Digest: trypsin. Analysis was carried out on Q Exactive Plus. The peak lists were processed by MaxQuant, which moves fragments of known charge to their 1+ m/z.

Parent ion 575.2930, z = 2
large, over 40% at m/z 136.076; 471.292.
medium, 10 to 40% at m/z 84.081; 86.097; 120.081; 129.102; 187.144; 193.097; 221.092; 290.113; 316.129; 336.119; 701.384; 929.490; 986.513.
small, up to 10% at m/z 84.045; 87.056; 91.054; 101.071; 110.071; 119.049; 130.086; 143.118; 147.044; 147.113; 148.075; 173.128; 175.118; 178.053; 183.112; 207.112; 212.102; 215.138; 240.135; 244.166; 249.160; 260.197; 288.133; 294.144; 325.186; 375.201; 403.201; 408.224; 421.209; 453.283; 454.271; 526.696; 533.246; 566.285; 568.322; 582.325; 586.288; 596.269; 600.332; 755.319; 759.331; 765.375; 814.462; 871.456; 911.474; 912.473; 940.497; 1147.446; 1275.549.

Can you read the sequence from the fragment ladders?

Precursor (2+) at m/z 575.2930: neutral mass 1148.571 Da.

We read the y series from the C-terminus, starting from water plus a proton (19.018):
y1 147.113: +128.095 = K
y2 260.197: +113.084 = L/I
y4 471.292: +211.095 = possibly N + P (order not shown)
y5 600.332: +129.040 = E
y6 701.384: +101.052 = T
y7 814.462: +113.078 = L/I
y8 929.490: +115.028 = maybe D
y9 986.513: +57.023 = G
Difference between MH+ and the last y ion: 163.07 = Y

We read the b series from the N-terminus, starting from a proton (1.007):
b2 221.092: +220.085 = possibly G + Y (order not shown)
b3 336.119: +115.027 = maybe D

That gives YG{115.027}LTE{211.095}LK; these steps do not settle the rest. L stands for leucine or isoleucine, which have the same mass.

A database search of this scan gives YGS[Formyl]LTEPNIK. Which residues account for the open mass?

115.027 = S[Formyl] (calculated 115.027)
211.095 = PN (calculated 211.096)
Calculated mass 1148.571 Da; observed 1148.571 Da.

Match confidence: 90%
What each peak is: 84.05 is immonium E-H2O, 84.08 is immonium K-NH3, 86.10 is immonium L/I, 87.06 is immonium N, 129.10 is y1-H2O+, 130.09 is y1-NH3+, 136.08 is immonium Y, 147.11 is y1+, 187.14 is int LT-CO, 193.10 is a2+, 212.10 is int PN, 215.14 is int LT, 221.09 is b2+, 260.20 is y2+, 325.19 is int PNI, 336.12 is b3+, 453.28 is y4-H2O+, 471.29 is y4+, 566.29 is precursor-H2O++, 582.33 is y5-H2O+, 600.33 is y5+, 701.38 is y6+, 814.46 is y7+, 911.47 is y8-H2O+, 912.47 is y8-NH3+, 929.49 is y8+, 986.51 is y9+